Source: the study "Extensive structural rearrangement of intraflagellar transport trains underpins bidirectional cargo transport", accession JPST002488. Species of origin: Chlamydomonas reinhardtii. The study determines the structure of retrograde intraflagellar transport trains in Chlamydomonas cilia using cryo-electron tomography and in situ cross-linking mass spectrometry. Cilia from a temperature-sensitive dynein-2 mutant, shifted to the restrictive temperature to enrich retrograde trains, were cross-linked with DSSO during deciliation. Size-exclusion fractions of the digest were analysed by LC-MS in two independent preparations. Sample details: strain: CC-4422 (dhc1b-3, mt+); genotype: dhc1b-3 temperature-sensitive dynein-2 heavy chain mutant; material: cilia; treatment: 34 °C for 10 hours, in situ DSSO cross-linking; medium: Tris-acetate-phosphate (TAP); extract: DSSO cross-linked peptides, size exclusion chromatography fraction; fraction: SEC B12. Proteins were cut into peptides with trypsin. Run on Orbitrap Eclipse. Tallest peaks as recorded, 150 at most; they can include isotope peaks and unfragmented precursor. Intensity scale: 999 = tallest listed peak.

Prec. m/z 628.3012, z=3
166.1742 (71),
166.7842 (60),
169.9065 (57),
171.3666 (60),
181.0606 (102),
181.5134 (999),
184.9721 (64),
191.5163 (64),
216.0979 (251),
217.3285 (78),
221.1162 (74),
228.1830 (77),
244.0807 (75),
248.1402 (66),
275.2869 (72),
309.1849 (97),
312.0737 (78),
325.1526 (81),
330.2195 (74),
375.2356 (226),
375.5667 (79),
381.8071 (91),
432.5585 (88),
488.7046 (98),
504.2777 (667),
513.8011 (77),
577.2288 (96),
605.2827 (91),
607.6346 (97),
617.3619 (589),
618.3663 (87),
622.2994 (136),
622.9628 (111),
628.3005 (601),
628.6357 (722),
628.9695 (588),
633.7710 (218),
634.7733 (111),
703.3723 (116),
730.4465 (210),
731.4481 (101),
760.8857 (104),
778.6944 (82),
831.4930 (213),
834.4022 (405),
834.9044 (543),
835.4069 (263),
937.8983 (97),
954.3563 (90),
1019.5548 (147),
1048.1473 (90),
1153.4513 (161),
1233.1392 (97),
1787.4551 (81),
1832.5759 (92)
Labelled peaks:
628.64: prec³⁺+i
504.28: y4
628.30: prec³⁺
617.36: y5
628.97: prec³⁺+2i
834.90: y14²⁺+i
834.40: y14²⁺
835.41: y14²⁺+2i
216.10: b2
375.24: y3
633.77: b11²⁺
831.49: y7
730.45: y6
1153.45: b10
1019.55: y9
622.30: prec-H2O³⁺
703.37: y12²⁺
760.89: y13²⁺
731.45: y6+i
309.18: y5²⁺
577.23: b10²⁺
618.37: y5+i
Best candidate: SQM(ox)DEEKGMTLIEISR (confidence 99%)
Elemental formula: C76H131N21O30S2
Calculated mass: 1881.8812 Da
Error: +0.3 ppm
Matched intensity: 64%
Cleavages seen: 9 of 15
Protein match: Intraflagellar transport protein 81 (IFT81, Q68RJ5)
Location: 474-489
Measured neutral mass: 1881.882 Da